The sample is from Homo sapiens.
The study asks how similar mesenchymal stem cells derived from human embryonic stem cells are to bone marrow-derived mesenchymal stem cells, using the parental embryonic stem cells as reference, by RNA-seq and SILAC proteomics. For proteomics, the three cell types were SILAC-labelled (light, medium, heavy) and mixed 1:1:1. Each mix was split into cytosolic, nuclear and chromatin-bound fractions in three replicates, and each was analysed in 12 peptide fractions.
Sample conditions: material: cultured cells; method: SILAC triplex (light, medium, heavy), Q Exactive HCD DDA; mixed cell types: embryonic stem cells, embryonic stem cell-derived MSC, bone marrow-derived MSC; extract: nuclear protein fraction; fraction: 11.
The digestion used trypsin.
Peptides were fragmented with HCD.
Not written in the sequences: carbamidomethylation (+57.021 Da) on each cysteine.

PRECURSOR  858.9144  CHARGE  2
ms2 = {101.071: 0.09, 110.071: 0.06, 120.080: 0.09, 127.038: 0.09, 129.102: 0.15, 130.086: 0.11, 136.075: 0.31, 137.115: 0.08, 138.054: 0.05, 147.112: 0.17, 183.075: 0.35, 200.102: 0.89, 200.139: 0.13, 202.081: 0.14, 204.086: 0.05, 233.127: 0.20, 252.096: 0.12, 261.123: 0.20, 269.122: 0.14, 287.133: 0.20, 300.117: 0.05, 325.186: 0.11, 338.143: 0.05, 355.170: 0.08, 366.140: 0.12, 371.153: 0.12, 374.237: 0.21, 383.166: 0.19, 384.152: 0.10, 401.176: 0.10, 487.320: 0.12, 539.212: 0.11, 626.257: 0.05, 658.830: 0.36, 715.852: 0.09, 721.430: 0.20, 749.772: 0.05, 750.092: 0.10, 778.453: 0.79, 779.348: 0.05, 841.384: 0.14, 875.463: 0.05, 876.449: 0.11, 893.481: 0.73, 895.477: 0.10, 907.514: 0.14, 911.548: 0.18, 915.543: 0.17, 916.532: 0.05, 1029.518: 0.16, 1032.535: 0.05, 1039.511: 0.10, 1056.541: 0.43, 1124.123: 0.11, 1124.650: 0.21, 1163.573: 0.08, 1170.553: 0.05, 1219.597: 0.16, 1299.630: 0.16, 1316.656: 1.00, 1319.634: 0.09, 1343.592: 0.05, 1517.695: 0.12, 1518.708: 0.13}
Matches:
* AQSNPYYN[+0.9840]GPHLNLK, probability 0.99
PTMs: deamidation on N8
Chemical formula: C77H113N21O24
Theoretical neutral mass: 1715.8267 Da
Share of listed intensity explained: 71%
Bonds covered: 11 of 14
Protein match: LIM domain only protein 7 (LMO7, Q8WWI1)
Neutral mass: 1715.814 Da
Annotated peaks: 147.11 y1; 374.24 y3; 487.32 y4; 721.43 y6; 778.45 y7; 893.48 y8; 1056.54 y9; 1219.60 y10; 1316.66 y11; 658.83 y11++; 715.85 y12++; 200.10 b2; 287.13 b3; 401.18 b4; 1343.59 b12; 129.10 y1-H2O; 130.09 y1-NH3; 876.45 y8-NH3; 1039.51 y9-NH3; 1299.63 y11-NH3; 183.08 b2-NH3; 269.12 b3-H2O; 383.17 b4-H2O; 384.15 b4-NH3; 202.08 int SN; 233.13 int PY-CO; 261.12 int PY; 539.21 int PYYN[+0.9840]; 101.07 Q immonium; 110.07 H immonium; 136.08 Y immonium